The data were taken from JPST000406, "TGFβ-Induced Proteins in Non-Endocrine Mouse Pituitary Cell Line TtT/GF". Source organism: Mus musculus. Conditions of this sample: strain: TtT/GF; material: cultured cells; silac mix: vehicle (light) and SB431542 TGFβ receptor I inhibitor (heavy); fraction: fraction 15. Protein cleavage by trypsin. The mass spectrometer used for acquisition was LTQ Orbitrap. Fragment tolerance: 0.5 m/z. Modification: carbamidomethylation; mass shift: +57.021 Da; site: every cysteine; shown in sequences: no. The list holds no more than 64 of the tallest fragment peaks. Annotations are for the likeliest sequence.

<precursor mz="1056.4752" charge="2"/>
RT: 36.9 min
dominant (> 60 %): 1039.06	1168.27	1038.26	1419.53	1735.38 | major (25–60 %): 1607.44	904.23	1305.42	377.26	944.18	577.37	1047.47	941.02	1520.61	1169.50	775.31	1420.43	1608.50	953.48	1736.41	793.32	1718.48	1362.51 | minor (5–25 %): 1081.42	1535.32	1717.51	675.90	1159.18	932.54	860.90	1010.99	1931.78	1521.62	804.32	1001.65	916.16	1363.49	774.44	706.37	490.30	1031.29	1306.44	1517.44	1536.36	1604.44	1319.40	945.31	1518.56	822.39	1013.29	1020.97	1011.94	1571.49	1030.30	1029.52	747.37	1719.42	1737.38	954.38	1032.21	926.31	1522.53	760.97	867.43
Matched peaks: y3 at 377.26, y4 at 490.30, y5 at 577.37, y6 at 706.37, y14++ at 760.97, y7-H2O at 775.31, y7 at 793.32, y15++ at 804.32, y16++ at 860.90, b9-H2O at 926.31, y17++ at 941.02, b9 at 944.18, b9 M+1 at 945.31, y8 at 953.48, y8 M+1 at 954.38, b10-H2O at 1013.29, y18++ at 1020.97, b10 at 1031.29, b10 M+1 at 1032.21, precursor-H2O++ at 1047.47, y9 at 1081.42, b11 at 1159.18, y10 at 1168.27, y11 at 1305.42, y11 M+1 at 1306.44, b12 at 1319.40, y12 at 1362.51, y12 M+1 at 1363.49, y13 at 1419.53, y13 M+1 at 1420.43, b14-H2O at 1517.44, b14-H2O M+1 at 1518.56, y14 at 1520.61, y14 M+1 at 1521.62, b14 at 1535.32, b14 M+1 at 1536.36, b15-H2O at 1604.44, y15 at 1607.44, y15 M+1 at 1608.50, b16-H2O at 1717.51, b16-NH3 at 1718.48, b16-NH3 M+1 at 1719.42, b16 at 1735.38, b16 M+1 at 1736.41, b18 at 1931.78
Proposed sequence: ACCISTGGHSQCSESLPVR[+6.0201] - confident
Modifications: a heavy SILAC label on R19 | Elemental formula: C76[13C]6H136N28O31S3 | Mass error: +3.3 ppm | Backbone bonds with an ion: 17 of 18 | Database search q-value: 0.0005